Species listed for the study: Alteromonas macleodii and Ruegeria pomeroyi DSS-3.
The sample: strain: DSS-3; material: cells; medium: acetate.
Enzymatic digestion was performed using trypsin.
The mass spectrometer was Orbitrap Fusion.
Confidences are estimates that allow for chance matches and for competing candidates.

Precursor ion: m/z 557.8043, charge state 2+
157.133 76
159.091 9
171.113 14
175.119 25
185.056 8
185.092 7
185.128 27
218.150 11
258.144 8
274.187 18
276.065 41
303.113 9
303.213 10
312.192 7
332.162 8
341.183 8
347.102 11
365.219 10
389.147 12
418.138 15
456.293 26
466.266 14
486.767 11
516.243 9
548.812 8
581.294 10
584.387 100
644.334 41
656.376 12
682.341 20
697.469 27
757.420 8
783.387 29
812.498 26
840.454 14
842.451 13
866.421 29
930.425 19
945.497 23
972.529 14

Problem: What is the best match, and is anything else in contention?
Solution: AAC(+57.02)DLPALRK
Certainty: 99%

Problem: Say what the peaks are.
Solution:
m/z 303.113: b(3)
m/z 303.213: y(2)
m/z 347.102: internal AC(+57.02)D
m/z 389.147: internal C(+57.02)DL
m/z 418.138: b(4)
m/z 486.767: y(8)^2
m/z 584.387: y(5)
m/z 697.469: y(6)
m/z 812.498: y(7)
m/z 972.529: y(8)
Probable second peptide in the scan: AIM(+15.99)TTDTFAK (2+), giving b(2) 185.128, y(2) 218.150, b(3) 332.162, y(3) 365.219, y(4) 466.266, y(5) 581.294, y(6) 682.341, y(7) 783.387, y(8) 930.425